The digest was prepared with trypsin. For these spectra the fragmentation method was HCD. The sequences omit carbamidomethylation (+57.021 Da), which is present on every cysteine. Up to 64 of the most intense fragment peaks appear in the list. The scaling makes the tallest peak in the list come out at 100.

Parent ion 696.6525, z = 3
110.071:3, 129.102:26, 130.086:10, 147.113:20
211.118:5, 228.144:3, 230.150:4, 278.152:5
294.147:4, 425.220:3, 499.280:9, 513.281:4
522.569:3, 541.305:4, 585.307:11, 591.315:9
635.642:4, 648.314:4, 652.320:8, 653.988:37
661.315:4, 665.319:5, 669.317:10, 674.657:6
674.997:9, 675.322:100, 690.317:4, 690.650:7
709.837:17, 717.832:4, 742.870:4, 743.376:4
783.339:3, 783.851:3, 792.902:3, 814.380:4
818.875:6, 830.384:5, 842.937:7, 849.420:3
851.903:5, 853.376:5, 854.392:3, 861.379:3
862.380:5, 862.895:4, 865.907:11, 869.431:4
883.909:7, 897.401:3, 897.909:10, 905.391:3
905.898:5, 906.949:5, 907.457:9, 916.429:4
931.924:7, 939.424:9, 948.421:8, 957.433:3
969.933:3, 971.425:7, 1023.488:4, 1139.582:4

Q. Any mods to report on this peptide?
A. Yes, oxidation on M13 and oxidation on M17.

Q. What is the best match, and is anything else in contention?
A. {"ARLAEQAERYDDM[+15.9949]ASAM[+15.9949]K": "99%"}

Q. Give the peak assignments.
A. y1-H2O 129.102, y1-NH3 130.086, y1 147.113, b2-NH3 211.118, b2 228.144, y2-CH4SO 230.150, y2 294.147, b9 2+ 513.281, b5 541.305, b11 2+ 652.320, prec-CH4SO 3+ 675.322, prec-H2O 3+ 690.650, b12 2+ 709.837, b13 2+ 783.339, b14 2+ 818.875, b15-H2O 2+ 853.376, b15 2+ 862.380, b8 869.431, b16 2+ 897.909, b17 2+ 971.425

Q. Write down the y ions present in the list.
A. y1 and y2.

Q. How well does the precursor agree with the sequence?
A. Calculated m/z 696.6543 implies an error of -2.6 ppm.

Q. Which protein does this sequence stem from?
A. 14-3-3 protein eta (YWHAH, Q04917, Homo sapiens), residues 11 to 28; number of other genes with the same peptide: 1.